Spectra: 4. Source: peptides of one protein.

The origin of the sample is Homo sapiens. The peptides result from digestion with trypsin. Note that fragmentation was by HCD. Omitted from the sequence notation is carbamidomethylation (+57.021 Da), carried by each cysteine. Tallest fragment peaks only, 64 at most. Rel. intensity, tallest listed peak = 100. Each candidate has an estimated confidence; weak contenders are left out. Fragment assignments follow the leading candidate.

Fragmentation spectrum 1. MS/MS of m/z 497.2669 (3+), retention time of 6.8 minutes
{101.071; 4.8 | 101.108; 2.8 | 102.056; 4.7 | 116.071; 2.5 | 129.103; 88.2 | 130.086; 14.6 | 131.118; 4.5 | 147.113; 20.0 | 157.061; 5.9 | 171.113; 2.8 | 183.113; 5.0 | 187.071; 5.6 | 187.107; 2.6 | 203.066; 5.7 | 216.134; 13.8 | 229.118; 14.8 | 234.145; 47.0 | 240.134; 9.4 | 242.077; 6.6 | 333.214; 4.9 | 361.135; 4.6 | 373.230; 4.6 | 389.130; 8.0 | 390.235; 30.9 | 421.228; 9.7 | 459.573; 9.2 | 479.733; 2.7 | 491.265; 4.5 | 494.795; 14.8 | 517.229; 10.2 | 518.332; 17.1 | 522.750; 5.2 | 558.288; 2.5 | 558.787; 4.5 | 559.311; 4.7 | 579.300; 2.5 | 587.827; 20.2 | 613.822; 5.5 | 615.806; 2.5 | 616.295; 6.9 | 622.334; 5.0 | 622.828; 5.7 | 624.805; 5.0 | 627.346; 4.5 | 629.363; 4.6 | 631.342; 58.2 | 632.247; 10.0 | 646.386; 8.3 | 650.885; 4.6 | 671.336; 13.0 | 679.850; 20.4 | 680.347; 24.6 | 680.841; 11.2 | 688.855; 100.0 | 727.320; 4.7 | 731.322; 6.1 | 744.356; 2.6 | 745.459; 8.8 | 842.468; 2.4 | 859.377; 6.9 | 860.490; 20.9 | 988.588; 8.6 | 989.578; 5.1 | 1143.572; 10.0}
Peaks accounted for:
147.113  y1 +K
234.145  y2 +S
333.214  y3 +V
390.235  y4 +G
518.332  y5 +K
646.386  y6 +Q
745.459  y7 +V
373.230  y7++
860.490  y8 +D
988.588  y9 +K
494.795  y9++
559.311  y10++ +E
587.827  y11++ +G
631.342  y12++ +S
421.228  y12+++
688.855  y13++ +N(+0.98)
459.573  y13+++
229.118  b2 +LN(+0.98)
579.300  b11++
129.103  y1-H2O
130.086  y1-NH3
216.134  y2-H2O
187.107  y4-NH3++
629.363  y6-NH3
842.468  y8-H2O
622.334  y12-H2O++
622.828  y12-NH3++
679.850  y13-H2O++
680.347  y13-NH3++
727.320  b7-H2O
491.265  precursor-H2O+++
187.071  GE internal
203.066  N(+0.98)S internal
389.130  N(+0.98)SGE internal
101.071  Q immonium
101.108  K immonium
102.056  E immonium
Proposed sequence: LN(+0.98)SGEKDVQKGVSK
ID confidence: 99%

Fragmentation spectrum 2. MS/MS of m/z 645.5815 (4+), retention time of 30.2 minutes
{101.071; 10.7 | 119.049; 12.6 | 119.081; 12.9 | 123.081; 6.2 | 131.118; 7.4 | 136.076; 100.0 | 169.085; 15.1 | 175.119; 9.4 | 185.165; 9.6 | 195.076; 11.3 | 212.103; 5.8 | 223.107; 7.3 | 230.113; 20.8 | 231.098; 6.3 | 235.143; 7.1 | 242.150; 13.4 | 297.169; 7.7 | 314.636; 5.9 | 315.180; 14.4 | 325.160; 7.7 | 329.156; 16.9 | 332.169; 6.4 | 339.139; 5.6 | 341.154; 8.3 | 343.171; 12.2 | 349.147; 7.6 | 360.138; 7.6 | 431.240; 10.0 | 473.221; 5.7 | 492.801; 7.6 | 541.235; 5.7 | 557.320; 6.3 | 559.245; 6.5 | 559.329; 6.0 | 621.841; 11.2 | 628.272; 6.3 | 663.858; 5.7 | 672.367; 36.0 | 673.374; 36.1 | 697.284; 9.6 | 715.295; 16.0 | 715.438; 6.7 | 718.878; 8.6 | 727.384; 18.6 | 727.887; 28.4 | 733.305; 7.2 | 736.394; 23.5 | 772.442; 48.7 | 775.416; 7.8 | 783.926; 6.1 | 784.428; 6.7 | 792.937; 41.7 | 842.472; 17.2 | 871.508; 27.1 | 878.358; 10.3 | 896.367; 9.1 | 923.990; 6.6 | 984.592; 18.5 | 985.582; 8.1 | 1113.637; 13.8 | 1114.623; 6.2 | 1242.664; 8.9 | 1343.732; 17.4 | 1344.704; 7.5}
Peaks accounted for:
175.119  y1 +R
431.240  y3 +QQ
559.329  y4 +K
673.374  y5 +N
772.442  y6 +V
871.508  y7 +V
984.592  y8 +L
492.801  y8++
1113.637  y9 +E
557.320  y9++
1242.664  y10 +E
621.841  y10++
1343.732  y11 +T
672.367  y11++
736.394  y12++ +Q
792.937  y13++ +L
842.472  y14++ +V
230.113  b2 +TQ
559.245  b6
733.305  b8 +SS
896.367  b9 +Y
663.858  y11-NH3++
727.384  y12-H2O++
727.887  y12-NH3++
783.926  y13-H2O++
784.428  y13-NH3++
212.103  b2-H2O
541.235  b6-H2O
628.272  b7-H2O
715.295  b8-H2O
878.358  b9-H2O
231.098  TE internal
242.150  LQ internal
360.138  TEE internal
473.221  TEEL internal
101.071  Q immonium
136.076  Y immonium
Proposed sequence: TQGGSQSSYVLQTEELVVNKQQR
ID confidence: 99%

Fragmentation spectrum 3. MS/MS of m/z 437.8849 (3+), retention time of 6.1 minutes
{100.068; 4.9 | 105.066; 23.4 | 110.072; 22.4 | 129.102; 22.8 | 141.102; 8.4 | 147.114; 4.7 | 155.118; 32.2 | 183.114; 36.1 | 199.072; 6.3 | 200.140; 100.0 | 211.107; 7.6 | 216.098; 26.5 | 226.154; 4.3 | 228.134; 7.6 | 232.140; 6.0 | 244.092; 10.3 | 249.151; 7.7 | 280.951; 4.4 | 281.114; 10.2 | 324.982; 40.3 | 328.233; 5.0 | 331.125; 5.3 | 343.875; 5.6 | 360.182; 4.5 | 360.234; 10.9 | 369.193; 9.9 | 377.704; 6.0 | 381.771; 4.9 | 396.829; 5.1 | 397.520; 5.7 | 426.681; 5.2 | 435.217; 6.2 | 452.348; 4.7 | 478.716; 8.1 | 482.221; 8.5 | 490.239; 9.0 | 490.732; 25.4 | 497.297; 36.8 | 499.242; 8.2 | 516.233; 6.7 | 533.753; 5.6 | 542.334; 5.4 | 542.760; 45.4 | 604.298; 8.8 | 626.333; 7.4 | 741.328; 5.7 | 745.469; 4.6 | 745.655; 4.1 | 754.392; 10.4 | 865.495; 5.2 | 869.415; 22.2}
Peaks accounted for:
147.114  y1 +K
360.234  y3 +GR
497.297  y4 +H
249.151  y4++
626.333  y5 +E
754.392  y6 +Q
377.704  y6++
869.415  y7 +D
435.217  y7++
499.242  y8++ +Q
542.760  y9++ +S
228.134  b2 +NL
129.102  y1-H2O
369.193  y6-NH3++
490.239  y8-H2O++
490.732  y8-NH3++
533.753  y9-H2O++
211.107  b2-NH3
200.140  a2
216.098  SQ internal
244.092  QD internal
331.125  SQD internal
110.072  H immonium
Proposed sequence: NLSQDQEHGRK
ID confidence: 99%

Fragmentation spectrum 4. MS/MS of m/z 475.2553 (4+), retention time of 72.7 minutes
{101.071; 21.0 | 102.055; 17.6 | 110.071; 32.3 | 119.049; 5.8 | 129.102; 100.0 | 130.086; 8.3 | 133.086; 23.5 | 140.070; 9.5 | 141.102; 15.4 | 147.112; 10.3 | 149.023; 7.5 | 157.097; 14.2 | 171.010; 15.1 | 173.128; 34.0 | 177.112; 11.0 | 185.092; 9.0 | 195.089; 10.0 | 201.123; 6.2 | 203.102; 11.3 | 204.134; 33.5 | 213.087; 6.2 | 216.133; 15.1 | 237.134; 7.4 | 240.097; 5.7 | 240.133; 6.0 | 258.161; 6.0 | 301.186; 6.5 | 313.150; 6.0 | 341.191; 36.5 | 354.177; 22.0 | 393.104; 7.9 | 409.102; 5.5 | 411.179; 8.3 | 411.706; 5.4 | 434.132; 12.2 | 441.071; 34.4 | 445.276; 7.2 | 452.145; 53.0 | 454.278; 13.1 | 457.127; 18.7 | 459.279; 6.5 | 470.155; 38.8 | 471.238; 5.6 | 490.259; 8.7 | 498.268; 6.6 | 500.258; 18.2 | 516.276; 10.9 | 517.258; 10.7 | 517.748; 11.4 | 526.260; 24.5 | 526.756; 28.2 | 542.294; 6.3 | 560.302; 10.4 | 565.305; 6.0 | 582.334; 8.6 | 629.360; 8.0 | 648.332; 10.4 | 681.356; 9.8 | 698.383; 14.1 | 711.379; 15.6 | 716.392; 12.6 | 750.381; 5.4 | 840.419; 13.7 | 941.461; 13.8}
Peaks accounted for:
147.112  y1 +K
204.134  y2 +G
341.191  y3 +H
454.278  y4 +I
582.334  y5 +Q
711.379  y6 +E
840.419  y7 +E
941.461  y8 +T
471.238  y8++
157.097  b2 +GV
516.276  b6
629.360  b7 +I
716.392  b8 +S
130.086  y1-NH3
565.305  y5-NH3
411.706  y7-H2O++
526.260  y9-H2O++
526.756  y9-NH3++
498.268  b6-H2O
698.383  b8-H2O
129.102  a2
216.133  a3
173.128  SI-CO internal
195.089  HG internal
201.123  SI internal
101.071  Q immonium
102.055  E immonium
110.071  H immonium
Proposed sequence: GVSKGSISIQTEEQIHGK
ID confidence: 99%

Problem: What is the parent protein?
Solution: Semenogelin-2 (SEMG2, Q02383).

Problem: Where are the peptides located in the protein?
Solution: TQGGSQSSYVLQTEELVVNKQQR (186-208), NLSQDQEHGRK (272-282), GVSKGSISIQTEEQIHGK (368-385), LNSGEKDVQKGVSK (418-431).

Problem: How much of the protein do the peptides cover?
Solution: Residues covered: 66; residues in the protein: 582; coverage: 11%.